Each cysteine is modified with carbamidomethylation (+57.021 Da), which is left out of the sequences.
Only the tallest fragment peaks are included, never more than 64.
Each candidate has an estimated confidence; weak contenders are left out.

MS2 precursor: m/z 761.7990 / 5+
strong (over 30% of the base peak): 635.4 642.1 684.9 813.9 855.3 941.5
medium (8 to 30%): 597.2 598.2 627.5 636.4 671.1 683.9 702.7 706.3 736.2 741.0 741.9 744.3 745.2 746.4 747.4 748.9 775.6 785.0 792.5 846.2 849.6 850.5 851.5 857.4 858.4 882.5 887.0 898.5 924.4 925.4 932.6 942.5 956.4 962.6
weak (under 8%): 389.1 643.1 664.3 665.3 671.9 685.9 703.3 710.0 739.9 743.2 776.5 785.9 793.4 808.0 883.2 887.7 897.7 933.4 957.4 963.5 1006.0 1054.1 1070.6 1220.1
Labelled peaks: 642.1: y17+++; 635.4: y11++; 941.5: b17++; 684.9: y12++; 813.9: y22+++; 962.6: y17++; 683.9: b12++; 792.5: y14++; 775.6: y21+++; 932.6: b17-H2O++; 785.0: b14++; 627.5: b11++; 849.6: y7+; 748.9: y13++; 1006.0: y18++; 1220.1: y22++; 1070.6: y19++; 389.1: b3+; 1054.1: b19++
ID: LFQPSRPSLNLLDSPESPQDSQVPSVHVEVHLPR (0.90)
Calculated monoisotopic mass: 3803.9595 Da; Bond coverage: 14 of 33; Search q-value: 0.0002

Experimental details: The sample was digested using trypsin. Which fragmentation method? CID. Fragment tolerance: 0.5 m/z.